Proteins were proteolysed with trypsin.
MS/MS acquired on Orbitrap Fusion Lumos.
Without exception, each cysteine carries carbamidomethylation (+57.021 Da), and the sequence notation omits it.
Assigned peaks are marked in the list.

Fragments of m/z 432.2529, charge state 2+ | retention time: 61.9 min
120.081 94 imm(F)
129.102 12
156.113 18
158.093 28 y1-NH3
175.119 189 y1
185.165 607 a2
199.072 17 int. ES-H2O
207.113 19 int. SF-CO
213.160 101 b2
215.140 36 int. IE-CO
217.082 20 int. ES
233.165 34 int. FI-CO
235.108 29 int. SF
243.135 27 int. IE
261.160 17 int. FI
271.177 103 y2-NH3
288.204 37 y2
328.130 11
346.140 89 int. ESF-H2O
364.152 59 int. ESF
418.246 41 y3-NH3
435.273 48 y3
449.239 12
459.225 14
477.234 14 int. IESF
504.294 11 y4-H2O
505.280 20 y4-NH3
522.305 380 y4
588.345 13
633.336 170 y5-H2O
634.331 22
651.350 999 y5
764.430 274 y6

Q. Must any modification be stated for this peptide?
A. No modification to report.

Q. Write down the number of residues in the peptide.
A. Its length is 7 residues.

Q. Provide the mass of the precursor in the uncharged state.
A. Using (m/z − 1.00728) × 2, the mass is 862.491 Da.

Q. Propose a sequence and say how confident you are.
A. VIESFIR
Confidence: almost certain

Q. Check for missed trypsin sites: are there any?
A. No missed sites.

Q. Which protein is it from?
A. Major facilitator superfamily (MFS) profile domain-containing protein (g.12404, A0A1B6F454, Cuerna arida), residues 44 to 50 (not unique: other genes encoding it, 1).

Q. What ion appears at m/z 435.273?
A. For m/z 435.273, the assignment is y3: the last 3 residues (FIR), charge 1+.